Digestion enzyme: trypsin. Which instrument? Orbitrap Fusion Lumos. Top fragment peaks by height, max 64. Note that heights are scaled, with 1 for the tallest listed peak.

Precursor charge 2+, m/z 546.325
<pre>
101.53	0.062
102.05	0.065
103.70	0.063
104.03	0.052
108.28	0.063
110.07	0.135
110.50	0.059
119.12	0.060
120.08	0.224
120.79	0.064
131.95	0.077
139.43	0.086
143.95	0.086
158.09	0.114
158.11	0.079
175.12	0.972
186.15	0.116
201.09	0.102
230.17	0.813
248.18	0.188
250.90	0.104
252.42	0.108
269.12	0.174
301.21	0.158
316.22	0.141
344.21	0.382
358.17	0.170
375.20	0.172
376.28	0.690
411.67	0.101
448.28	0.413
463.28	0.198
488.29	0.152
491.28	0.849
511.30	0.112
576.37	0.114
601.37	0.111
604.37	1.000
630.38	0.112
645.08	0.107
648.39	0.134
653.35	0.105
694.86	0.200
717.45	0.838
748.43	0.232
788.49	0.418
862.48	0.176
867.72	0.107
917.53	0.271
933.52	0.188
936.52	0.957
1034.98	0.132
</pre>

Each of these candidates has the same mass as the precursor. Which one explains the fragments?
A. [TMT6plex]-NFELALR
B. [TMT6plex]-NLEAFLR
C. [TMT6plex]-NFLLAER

(C)

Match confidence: 0.99
What each peak is: 175.12 -> y1; 375.20 -> y3; 488.29 -> y4; 601.37 -> y5; 748.43 -> y6; 344.21 -> b1; 491.28 -> b2; 604.37 -> b3; 717.45 -> b4; 788.49 -> b5; 917.53 -> b6; 158.09 -> y1-NH3; 358.17 -> y3-NH3; 316.22 -> a1; 463.28 -> a2; 576.37 -> a3; 201.09 -> int(AE); 102.05 -> Imm-E; 120.08 -> Imm-F; 230.17 -> whole tag